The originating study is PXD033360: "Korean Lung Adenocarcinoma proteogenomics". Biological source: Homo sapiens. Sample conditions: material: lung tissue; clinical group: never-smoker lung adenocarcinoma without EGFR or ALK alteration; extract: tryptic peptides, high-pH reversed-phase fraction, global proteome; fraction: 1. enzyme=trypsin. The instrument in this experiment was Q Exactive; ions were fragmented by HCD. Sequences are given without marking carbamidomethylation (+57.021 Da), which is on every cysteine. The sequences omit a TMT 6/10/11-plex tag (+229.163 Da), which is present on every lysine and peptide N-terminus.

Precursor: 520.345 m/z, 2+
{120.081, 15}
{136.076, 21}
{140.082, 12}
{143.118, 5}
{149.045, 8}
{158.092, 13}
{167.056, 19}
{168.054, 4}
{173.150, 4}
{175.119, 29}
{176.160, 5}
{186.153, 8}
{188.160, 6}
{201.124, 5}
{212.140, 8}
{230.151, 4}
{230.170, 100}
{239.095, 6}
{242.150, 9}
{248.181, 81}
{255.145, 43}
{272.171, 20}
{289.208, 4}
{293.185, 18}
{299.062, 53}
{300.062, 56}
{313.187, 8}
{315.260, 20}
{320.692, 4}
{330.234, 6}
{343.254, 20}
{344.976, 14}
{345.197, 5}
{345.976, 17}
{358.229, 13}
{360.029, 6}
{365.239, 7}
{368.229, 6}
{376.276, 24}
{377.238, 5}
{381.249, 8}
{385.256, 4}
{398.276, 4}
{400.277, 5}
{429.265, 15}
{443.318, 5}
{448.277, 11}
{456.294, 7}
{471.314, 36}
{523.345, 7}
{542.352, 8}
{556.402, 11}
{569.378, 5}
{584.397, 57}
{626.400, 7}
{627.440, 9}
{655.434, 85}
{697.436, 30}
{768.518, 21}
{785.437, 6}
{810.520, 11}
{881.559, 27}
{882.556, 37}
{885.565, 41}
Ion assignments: 175.119 is y(1) +R; 272.171 is y(2) +P; 385.256 is y(3) +L; 456.294 is y(4) +A; 569.378 is y(5) +L; 626.400 is y(6) +G; 697.436 is y(7) +A; 343.254 is b(1) +L; 471.314 is b(3) +AG; 584.397 is b(4) +L; 655.434 is b(5) +A; 768.518 is b(6) +L; 158.092 is y(1)-NH3; 255.145 is y(2)-NH3; 368.229 is y(3)-NH3; 315.260 is a(1); 443.318 is a(3); 556.402 is a(4); 627.440 is a(5); 242.150 is int AGL; 313.187 is int AGLA; 230.170 is intact tag
Sequence: LAGLALPR, medium, 65%; alternatively LGALALPR, very low, 25%